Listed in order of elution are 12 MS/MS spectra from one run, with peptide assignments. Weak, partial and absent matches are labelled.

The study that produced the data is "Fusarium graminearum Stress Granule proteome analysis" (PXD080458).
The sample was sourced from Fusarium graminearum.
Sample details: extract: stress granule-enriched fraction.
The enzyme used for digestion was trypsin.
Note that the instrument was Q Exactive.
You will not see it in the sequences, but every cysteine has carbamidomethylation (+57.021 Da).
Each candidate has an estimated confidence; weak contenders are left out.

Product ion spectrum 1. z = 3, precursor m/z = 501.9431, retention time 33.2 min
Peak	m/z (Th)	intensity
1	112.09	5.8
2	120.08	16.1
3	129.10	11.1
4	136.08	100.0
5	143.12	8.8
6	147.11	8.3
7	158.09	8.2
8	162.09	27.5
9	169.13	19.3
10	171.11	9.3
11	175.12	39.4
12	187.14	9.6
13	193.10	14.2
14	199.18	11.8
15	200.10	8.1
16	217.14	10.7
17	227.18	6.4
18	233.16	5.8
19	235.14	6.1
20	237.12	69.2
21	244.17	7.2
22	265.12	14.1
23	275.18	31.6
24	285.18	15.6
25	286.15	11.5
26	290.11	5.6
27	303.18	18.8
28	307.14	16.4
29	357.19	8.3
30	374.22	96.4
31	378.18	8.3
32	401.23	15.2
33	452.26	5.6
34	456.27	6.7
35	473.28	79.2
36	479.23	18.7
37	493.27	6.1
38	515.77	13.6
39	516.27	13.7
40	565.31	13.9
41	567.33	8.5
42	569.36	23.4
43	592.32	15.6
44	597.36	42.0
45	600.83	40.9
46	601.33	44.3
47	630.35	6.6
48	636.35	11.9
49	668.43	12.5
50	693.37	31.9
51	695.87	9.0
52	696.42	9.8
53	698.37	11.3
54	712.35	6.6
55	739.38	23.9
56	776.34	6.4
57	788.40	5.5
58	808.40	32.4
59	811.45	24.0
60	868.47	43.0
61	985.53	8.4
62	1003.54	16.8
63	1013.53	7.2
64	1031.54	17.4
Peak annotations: 175.12 y1 | 303.18 y2 | 374.22 y3 | 473.28 y4 | 636.35 y5 | 693.37 y6 | 808.40 y7 | 630.35 y11++ | 695.87 y12++ | 401.23 b3 | 597.36 b5 | 811.45 b7 | 868.47 b8 | 1031.54 b9 | 516.27 b9++ | 601.33 b11++ | 158.09 y1-NH3 | 286.15 y2-NH3 | 357.19 y3-NH3 | 1013.53 b9-H2O | 592.32 b11-H2O++ | 217.14 a2 | 569.36 a5 | 1003.54 a9 | 143.12 int(VA-CO) | 171.11 int(VA) | 200.10 int(AQ) | 112.09 immonium R-NH3 | 136.08 immonium Y
Best match: LMRPVVN(+0.98)GYVAQR, near certain, 99%
Precursor error: +3.1 ppm; Order taken from the database: P4-V5

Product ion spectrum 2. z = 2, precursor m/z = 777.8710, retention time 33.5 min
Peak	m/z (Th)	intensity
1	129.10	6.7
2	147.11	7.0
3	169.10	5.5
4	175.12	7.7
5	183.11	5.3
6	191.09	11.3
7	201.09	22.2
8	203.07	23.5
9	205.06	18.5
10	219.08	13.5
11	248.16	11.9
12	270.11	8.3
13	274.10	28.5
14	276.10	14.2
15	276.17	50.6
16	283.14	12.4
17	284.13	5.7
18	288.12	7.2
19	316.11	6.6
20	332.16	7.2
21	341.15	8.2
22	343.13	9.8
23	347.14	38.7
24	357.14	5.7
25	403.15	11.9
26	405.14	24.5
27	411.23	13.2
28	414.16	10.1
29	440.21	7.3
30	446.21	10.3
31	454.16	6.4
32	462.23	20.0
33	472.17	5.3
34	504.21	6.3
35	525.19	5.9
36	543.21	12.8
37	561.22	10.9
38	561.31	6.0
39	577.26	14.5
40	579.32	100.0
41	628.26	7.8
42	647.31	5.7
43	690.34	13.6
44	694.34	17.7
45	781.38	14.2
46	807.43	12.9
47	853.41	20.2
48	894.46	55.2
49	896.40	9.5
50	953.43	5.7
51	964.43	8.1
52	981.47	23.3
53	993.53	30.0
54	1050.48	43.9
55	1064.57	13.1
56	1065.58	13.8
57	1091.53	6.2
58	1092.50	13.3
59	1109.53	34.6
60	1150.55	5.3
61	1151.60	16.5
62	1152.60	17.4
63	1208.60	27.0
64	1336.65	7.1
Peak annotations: 147.11 y1 | 248.16 y2 | 411.23 y3 | 579.32 y5 | 694.34 y6 | 807.43 y7 | 894.46 y8 | 993.53 y9 | 1064.57 y10 | 1151.60 y11 | 203.07 b2 | 274.10 b3 | 403.15 b4 | 561.22 b6 | 129.10 y1-H2O | 561.31 y5-H2O | 472.17 b5-H2O | 543.21 b6-H2O | 270.11 int(AES-H2O) | 284.13 int(DPA) | 288.12 int(AES) | 316.11 int(DAE) | 332.16 int(PAY) | 1065.58 y10 isotope | 1152.60 y11 isotope
Best match: SDAESAVSIDPAYTK with an M+1 precursor, near certain, 99%
Order taken from the database: S1-D2, P11-A12

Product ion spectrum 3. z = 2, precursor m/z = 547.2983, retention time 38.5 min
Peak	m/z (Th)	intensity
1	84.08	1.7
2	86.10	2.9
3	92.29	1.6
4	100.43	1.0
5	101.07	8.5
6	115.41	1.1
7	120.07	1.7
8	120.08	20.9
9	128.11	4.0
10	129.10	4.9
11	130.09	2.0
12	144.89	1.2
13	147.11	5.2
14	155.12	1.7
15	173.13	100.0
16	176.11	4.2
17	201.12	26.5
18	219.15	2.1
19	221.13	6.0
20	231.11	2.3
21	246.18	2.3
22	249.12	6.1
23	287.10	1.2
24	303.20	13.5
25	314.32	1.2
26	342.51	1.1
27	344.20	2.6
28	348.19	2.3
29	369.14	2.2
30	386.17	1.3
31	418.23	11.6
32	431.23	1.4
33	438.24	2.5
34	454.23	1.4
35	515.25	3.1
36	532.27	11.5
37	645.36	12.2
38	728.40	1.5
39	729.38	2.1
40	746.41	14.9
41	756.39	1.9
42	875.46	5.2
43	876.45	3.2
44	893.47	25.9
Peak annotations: 147.11 y1 | 246.18 y2 | 303.20 y3 | 418.23 y4 | 532.27 y5 | 645.36 y6 | 746.41 y7 | 893.47 y8 | 201.12 b2 | 348.19 b3 | 129.10 y1-H2O | 130.09 y1-NH3 | 515.25 y5-NH3 | 728.40 y7-H2O | 729.38 y7-NH3 | 875.46 y8-H2O | 876.45 y8-NH3 | 438.24 y8-H2O++ | 431.23 b4-H2O | 173.13 a2 | 221.13 int(FT-CO) | 231.11 int(FT-H2O) | 249.12 int(FT) | 287.10 int(NN(+0.98)G) | 84.08 immonium K-NH3 | 86.10 immonium L/I | 120.08 immonium F
Best match: TVFTLNN(+0.98)GVK, near certain, 99%
Precursor error: +0.5 ppm; Organism: Gibberella zeae; Order taken from the database: T1-V2

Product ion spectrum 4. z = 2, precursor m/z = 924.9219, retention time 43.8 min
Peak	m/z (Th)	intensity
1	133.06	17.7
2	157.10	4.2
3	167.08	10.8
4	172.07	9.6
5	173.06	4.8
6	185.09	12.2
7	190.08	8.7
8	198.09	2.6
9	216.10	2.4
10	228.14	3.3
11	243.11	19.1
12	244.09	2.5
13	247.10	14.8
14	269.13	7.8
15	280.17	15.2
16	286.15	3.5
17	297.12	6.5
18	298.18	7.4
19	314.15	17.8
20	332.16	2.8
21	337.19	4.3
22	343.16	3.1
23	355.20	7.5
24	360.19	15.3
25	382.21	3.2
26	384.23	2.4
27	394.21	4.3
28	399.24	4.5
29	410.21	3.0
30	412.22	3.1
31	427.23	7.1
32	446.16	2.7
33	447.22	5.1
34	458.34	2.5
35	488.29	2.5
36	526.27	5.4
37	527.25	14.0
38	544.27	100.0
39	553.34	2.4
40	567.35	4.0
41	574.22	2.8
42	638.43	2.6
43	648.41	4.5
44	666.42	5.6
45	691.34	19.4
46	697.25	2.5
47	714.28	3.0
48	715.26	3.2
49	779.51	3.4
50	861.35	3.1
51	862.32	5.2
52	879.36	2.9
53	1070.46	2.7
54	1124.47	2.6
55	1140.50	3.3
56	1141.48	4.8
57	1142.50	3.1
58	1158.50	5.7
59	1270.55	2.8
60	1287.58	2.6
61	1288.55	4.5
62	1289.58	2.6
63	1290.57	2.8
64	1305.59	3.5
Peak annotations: 133.06 y1 | 190.08 y2 | 247.10 y3 | 360.19 y4 | 447.22 y5 | 544.27 y6 | 691.34 y7 | 172.07 b2 | 243.11 b3 | 314.15 b4 | 427.23 b5 | 1158.50 b12 | 1305.59 b13 | 173.06 y2-NH3 | 343.16 y4-NH3 | 526.27 y6-H2O | 527.25 y6-NH3 | 1289.58 y13-H2O | 1290.57 y13-NH3 | 297.12 b4-NH3 | 410.21 b5-NH3 | 1140.50 b12-H2O | 1141.48 b12-NH3 | 1288.55 b13-NH3 | 286.15 a4 | 399.24 a5 | 157.10 int(PS-CO) | 167.08 int(PS-H2O) | 185.09 int(PS) | 198.09 int(TN-H2O) | 216.10 int(TN) | 228.14 int(LGG) | 244.09 int(DQ) | 280.17 int(PSL-H2O) | 298.18 int(PSL) | 332.16 int(FPS) | 355.20 int(PSLG) | 412.22 int(PSLGG) | 446.16 int(N(+0.98)TND)
Best match: GNAAIN(+0.98)TNDQSAFPSLGGN, likely, 65%; alternatively GNAAINTN(+0.98)DQSAFPSLGGN, long shot, 20%
Organism: Gibberella zeae

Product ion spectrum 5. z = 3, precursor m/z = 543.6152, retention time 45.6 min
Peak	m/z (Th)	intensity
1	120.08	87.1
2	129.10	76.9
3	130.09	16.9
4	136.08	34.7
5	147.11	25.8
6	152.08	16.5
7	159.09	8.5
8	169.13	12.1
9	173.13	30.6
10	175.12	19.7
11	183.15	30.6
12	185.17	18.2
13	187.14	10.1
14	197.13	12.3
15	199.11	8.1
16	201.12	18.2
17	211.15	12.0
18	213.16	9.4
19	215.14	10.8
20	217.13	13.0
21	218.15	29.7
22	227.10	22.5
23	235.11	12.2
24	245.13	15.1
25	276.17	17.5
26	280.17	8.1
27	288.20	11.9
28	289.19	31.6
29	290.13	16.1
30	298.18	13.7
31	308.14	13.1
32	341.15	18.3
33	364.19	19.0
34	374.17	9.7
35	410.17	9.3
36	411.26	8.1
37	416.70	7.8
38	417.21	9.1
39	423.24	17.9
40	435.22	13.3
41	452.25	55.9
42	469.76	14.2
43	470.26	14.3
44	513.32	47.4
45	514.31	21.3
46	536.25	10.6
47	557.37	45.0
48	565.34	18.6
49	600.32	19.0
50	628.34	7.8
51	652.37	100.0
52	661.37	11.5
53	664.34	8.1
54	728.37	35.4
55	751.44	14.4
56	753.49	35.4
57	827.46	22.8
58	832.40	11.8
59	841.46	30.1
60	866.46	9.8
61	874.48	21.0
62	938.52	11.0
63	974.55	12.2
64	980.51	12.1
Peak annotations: 147.11 y1 | 218.15 y2 | 289.19 y3 | 452.25 y4 | 565.34 y5 | 652.37 y6 | 751.44 y7 | 866.46 y8 | 980.51 y9 | 276.17 b2 | 423.24 b3 | 129.10 y1-H2O | 130.09 y1-NH3 | 201.12 y2-NH3 | 435.22 y4-NH3 | 341.15 int(PEN) | 364.19 int(SLY) | 374.17 int(FPE) | 120.08 immonium F | 136.08 immonium Y
Best match: FKFPENS(+27.99)VSLYAAK, very likely, 90%
Precursor error: -0.5 ppm; Organism: Gibberella zeae; Order taken from the database: F1-K2, P4-E5

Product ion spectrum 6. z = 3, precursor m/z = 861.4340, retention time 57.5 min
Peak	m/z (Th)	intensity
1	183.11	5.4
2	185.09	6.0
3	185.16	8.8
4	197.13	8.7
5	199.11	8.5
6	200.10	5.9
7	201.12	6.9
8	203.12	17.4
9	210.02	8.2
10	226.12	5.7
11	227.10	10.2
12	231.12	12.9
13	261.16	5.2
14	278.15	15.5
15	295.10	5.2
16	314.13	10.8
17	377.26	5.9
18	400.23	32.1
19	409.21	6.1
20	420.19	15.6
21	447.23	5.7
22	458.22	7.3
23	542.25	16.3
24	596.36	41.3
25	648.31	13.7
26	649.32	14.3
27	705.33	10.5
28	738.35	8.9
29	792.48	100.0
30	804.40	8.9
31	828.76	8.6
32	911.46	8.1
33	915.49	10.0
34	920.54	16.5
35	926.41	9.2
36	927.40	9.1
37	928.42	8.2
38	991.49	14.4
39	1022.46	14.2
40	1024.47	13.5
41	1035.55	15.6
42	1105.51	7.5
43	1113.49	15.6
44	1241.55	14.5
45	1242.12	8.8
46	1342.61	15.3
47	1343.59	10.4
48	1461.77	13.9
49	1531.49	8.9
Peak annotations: 400.23 y4 | 596.36 y6 | 792.48 y8 | 920.54 y10 | 1035.55 y11 | 1461.77 y15 | 458.22 b4 | 1022.46 b9 | 226.12 int(GAP) | 314.13 int(PES) | 420.19 int(QQY) | 542.25 int(PESIN(+0.98))
Best match: SELQQYMAAVPESIN(+0.98)GAPVPVPGAR, very likely, 90%
Precursor error: -1.7 ppm; Organism: Gibberella zeae; Order taken from the database: S1-Q4, Q5-A9, P11-I14, G16-A17, P18-V19, P20-V21, P22-R25

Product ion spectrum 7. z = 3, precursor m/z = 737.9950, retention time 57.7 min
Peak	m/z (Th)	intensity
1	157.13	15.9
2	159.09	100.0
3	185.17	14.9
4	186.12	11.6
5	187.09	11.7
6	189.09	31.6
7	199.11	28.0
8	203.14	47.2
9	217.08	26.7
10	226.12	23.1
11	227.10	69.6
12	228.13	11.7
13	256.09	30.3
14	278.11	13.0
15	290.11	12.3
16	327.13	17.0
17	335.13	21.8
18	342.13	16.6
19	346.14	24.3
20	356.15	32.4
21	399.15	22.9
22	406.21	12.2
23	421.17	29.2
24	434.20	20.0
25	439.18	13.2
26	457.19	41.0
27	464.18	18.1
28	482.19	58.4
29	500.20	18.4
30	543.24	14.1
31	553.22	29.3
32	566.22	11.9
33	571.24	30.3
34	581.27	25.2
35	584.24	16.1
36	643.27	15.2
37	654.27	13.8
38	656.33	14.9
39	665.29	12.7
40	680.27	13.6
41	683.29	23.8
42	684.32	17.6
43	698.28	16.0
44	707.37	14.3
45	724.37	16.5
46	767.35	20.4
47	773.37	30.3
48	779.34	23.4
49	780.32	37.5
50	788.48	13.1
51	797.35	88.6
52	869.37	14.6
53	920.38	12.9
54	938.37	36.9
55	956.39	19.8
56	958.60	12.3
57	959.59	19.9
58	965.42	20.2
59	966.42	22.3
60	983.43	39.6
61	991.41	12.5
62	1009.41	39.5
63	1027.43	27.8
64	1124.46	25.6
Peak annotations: 203.14 y2 | 773.37 y8 | 217.08 b2 | 421.17 b4 | 584.24 b5 | 698.28 b6 | 797.35 b7 | 983.43 b8 | 346.14 b3-H2O | 566.22 b5-H2O | 680.27 b6-H2O | 779.34 b7-H2O | 780.32 b7-NH3 | 965.42 b8-H2O | 189.09 a2 | 335.13 int(GYN) | 342.13 int(PEN(+0.98)) | 356.15 int(PEE) | 399.15 int(PEN(+0.98)G) | 434.20 int(GYNV) | 457.19 int(PEET) | 500.20 int(PEN(+0.98)GT) | 571.24 int(PEN(+0.98)GTA) | 683.29 int(PEETPE) | 159.09 immonium W | 966.42 b8-H2O isotope
Best match: DTFGYNVWPEETPEN(+0.98)GTAIA, very likely, 90%
Precursor error: -0.6 ppm; Organism: Gibberella zeae; Order taken from the database: D1-T2, F3-G4, P9-T12, P13-A18, I19-A20

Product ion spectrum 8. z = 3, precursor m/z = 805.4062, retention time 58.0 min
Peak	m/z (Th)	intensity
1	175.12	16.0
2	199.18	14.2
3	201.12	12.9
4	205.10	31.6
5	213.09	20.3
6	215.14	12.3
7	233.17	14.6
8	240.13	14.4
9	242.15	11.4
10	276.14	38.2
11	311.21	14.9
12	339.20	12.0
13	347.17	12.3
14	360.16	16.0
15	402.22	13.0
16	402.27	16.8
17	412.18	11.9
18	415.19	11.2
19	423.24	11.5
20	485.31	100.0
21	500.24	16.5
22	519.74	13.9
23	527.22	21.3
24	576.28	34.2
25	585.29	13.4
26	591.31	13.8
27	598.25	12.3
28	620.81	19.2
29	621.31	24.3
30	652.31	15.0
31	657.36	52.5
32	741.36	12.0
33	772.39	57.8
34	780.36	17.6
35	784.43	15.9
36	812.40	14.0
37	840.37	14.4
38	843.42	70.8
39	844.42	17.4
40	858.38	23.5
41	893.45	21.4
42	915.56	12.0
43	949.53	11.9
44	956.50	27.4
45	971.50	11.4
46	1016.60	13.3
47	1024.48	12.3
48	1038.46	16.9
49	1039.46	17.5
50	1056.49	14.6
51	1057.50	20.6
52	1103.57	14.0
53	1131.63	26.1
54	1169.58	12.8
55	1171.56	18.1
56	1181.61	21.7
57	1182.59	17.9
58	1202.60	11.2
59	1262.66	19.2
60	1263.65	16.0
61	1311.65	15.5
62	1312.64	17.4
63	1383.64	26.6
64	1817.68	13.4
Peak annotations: 485.31 y5 | 657.36 y7 | 772.39 y8 | 843.42 y9 | 956.50 y10 | 1103.57 y11 | 242.15 b2 | 500.24 b5 | 858.38 b8 | 1056.49 b10 | 1169.58 b11 | 1311.65 b13 | 840.37 b8-H2O | 1038.46 b10-H2O | 1039.46 b10-NH3 | 240.13 int(PAA) | 1312.64 b13 isotope
Best match: IQGSNPCTPTLAAFLAN(+0.98)GDPAAVK, very likely, 90%
Precursor error: +0.8 ppm; Organism: Gibberella zeae; Order taken from the database: I1-Q2, G3-N5, P6-T8, P9-T10, G18-D19, P20-K24

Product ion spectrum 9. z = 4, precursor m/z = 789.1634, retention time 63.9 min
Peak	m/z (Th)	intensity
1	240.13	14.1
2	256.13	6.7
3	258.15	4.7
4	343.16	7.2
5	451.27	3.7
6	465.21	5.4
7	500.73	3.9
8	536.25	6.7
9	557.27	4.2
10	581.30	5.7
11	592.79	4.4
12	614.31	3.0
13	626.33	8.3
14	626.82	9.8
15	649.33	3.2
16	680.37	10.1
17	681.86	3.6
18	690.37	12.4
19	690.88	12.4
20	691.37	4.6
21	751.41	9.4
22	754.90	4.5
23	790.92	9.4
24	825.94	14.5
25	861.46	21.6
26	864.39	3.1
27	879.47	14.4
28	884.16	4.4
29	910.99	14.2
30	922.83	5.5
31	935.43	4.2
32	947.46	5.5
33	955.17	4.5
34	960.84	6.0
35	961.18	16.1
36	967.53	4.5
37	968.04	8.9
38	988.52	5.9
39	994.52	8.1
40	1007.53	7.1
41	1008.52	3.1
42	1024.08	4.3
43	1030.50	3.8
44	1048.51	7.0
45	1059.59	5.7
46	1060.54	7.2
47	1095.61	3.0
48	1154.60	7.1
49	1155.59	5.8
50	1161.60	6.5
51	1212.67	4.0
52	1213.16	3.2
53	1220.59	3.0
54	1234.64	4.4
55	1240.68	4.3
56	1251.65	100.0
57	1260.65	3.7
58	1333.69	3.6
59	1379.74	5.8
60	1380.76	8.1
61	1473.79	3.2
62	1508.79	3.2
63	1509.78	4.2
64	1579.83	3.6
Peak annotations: 451.27 y3 | 680.37 y5 | 751.41 y6 | 879.47 y7 | 1007.53 y8 | 1154.60 y9 | 1251.65 y10 | 626.33 y10++ | 1379.74 y11 | 690.37 y11++ | 1508.79 y12 | 754.90 y12++ | 1579.83 y13 | 825.94 y14++ | 861.46 y15++ | 910.99 y16++ | 967.53 y17++ | 1024.08 y18++ | 1059.59 y19++ | 1240.68 y23++ | 884.16 y25+++ | 960.84 y27+++ | 994.52 y28+++ | 1220.59 b13 | 1333.69 b14 | 1234.64 y10-NH3 | 681.86 y11-NH3++ | 256.13 b3-H2O | 240.13 int(EK-H2O) | 258.15 int(EK) | 343.16 int(DGLG) | 690.88 y11++ isotope | 961.18 y27+++ isotope | 968.04 y17++ isotope | 1380.76 y11 isotope
Best match: ATTN(+0.98)DGLGPHAALLVAAAEKPFQQATQYIR, very likely, 90%
Precursor error: -0.3 ppm; Organism: Gibberella zeae; Order taken from the database: A1-T2, N4-D5, G6-L7, G8-A11, T26-Q27, Y28-R30

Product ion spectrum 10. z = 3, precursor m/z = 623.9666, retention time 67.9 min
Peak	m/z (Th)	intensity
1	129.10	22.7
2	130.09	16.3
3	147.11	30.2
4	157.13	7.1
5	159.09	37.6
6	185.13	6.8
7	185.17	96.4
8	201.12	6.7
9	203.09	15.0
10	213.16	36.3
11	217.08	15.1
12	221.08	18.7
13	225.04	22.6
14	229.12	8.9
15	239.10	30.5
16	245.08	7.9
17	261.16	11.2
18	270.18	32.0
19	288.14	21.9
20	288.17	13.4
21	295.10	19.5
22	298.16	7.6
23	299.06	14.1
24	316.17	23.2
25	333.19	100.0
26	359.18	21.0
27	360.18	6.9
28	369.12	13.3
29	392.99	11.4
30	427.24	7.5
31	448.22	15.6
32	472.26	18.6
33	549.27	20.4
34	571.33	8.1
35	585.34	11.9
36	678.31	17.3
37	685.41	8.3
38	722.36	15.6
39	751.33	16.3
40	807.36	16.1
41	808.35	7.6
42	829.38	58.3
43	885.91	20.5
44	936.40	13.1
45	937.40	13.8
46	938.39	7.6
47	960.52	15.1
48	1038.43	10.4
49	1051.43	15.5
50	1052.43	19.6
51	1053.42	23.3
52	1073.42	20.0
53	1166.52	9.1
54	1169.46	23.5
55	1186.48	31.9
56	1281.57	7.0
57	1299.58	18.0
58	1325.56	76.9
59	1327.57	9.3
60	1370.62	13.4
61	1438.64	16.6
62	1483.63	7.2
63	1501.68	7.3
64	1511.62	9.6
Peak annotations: 147.11 y1 | 333.19 y2 | 448.22 y3 | 549.27 y4 | 678.31 y5 | 807.36 y6 | 936.40 y7 | 1073.42 y8 | 1186.48 y9 | 1299.58 y10 | 1370.62 y11 | 751.33 y12++ | 829.38 y14++ | 885.91 y15++ | 213.16 b2 | 270.18 b3 | 571.33 b6 | 129.10 y1-H2O | 130.09 y1-NH3 | 316.17 y2-NH3 | 1169.46 y9-NH3 | 1281.57 y10-H2O | 1483.63 y12-H2O | 185.17 a2 | 157.13 int(AL-CO) | 185.13 int(AL) | 203.09 int(MA) | 217.08 int(TD) | 288.14 int(GVM) | 359.18 int(GVMA) | 159.09 immonium W | 937.40 y7 isotope
Best match: VLGVMALLDEEETDWK with a sodium ion in place of a proton (+21.982 Da); the site is not settled, very likely, 90%

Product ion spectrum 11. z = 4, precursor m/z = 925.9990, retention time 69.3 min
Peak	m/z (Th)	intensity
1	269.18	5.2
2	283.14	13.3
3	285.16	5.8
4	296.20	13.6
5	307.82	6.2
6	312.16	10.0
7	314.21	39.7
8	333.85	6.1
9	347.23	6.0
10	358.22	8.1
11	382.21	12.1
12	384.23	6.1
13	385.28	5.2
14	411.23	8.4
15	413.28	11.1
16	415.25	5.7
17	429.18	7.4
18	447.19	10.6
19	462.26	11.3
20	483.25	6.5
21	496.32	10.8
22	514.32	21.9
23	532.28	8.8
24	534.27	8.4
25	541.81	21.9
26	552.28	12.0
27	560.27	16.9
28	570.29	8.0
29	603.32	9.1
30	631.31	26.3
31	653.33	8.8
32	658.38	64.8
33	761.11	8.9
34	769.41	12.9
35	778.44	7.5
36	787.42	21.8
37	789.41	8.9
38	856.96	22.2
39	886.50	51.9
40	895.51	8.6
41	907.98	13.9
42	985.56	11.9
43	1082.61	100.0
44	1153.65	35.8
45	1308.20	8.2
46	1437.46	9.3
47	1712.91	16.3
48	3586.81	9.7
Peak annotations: 347.23 y3 | 462.26 y4 | 658.38 y6 | 787.42 y7 | 886.50 y8 | 985.56 y9 | 1082.61 y10 | 541.81 y10++ | 1153.65 y11 | 1712.91 y16 | 856.96 y16++ | 314.21 b3 | 413.28 b4 | 514.32 b5 | 769.41 y7-H2O | 296.20 b3-H2O | 496.32 b5-H2O | 385.28 a4 | 283.14 int(PGQ) | 285.16 int(GQV) | 312.16 int(PVD) | 358.22 int(PLF) | 382.21 int(PGQV) | 411.23 int(PVDV) | 447.19 int(PN(+0.98)SF) | 560.27 int(PN(+0.98)SFI) | 570.29 int(PGQVST) | 631.31 int(PN(+0.98)SFIA)
Best match: TVLVTPGQVSTPLFYGVQTPN(+0.98)SFIAPVVEPVDVTK, very likely, 90%
Precursor error: +0.5 ppm; Organism: Gibberella zeae; Order taken from the database: T1-L3, P6-T19, P20-I24, P30-V31, V33-K35

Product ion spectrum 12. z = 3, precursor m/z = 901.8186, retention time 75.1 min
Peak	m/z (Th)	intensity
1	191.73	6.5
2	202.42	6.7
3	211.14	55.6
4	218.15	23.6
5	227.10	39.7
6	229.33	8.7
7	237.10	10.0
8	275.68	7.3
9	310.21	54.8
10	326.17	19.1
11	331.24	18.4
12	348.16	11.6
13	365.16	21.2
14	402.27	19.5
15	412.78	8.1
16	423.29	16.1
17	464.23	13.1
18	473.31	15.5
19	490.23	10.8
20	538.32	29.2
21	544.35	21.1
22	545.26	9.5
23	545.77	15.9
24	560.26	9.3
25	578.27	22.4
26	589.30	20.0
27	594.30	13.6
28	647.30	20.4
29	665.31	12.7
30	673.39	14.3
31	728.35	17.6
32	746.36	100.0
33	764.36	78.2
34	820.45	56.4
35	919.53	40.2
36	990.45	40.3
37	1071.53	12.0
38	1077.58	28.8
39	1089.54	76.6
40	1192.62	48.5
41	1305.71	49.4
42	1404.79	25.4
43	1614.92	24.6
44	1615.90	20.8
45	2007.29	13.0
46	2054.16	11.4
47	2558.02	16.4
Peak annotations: 218.15 y2 | 331.24 y3 | 402.27 y4 | 473.31 y5 | 544.35 y6 | 673.39 y7 | 820.45 y8 | 919.53 y9 | 1077.58 y11 | 1192.62 y12 | 1305.71 y13 | 1404.79 y14 | 1614.92 y16 | 237.10 b2 | 365.16 b3 | 464.23 b4 | 578.27 b5 | 665.31 b6 | 764.36 b7 | 1089.54 b10 | 560.26 b5-H2O | 746.36 b7-H2O | 1071.53 b10-H2O | 211.14 int(PL) | 227.10 int(PE) | 310.21 int(VPL) | 326.17 int(VPE) | 348.16 int(FEA) | 423.29 int(PLVI) | 538.32 int(PLVID)
Best match: (+42.01)-GHQVNSVPEVPLVIDSAVFEAAAIAK, very likely, 90%
Precursor error: +2.2 ppm; Order taken from the database: G1-H2, P8-V10, P11-L12, S16-A17, A25-K26